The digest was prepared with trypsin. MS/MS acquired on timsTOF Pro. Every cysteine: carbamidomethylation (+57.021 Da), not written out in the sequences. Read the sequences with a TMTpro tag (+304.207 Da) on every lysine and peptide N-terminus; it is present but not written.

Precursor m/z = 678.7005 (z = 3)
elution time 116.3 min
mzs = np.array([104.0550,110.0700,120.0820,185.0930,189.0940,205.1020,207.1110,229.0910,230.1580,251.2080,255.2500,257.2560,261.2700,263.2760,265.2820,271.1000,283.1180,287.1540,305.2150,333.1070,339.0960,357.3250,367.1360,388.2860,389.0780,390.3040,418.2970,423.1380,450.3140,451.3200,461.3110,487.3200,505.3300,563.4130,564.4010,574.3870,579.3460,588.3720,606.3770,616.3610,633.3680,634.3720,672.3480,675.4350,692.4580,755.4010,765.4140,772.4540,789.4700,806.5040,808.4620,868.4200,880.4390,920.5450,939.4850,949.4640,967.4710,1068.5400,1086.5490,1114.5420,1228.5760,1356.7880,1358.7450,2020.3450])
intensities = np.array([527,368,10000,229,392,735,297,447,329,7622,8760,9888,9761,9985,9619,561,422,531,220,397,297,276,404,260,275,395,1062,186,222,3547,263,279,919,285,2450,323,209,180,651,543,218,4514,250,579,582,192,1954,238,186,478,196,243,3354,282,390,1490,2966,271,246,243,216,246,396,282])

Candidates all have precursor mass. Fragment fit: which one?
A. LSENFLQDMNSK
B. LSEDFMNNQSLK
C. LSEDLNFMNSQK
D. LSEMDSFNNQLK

Chosen: D (LSEMDSFNNQLK).

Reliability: very high
Explained peaks: y1 = 451.3200; y2 = 564.4010; y3 = 692.4580; y4 = 806.5040; y5 = 920.5450; b1 = 418.2970; b2 = 505.3300; b3 = 634.3720; b4 = 765.4140; b5 = 880.4390; b6 = 967.4710; b7 = 1114.5420; b8 = 1228.5760; y3-NH3 = 675.4350; y4-NH3 = 789.4700; b2-H2O = 487.3200; b3-H2O = 616.3610; b6-H2O = 949.4640; a1 = 390.3040; a3 = 606.3770; a7 = 1086.5490; imm(M) = 104.0550; imm(F) = 120.0820; tag ion = 305.2150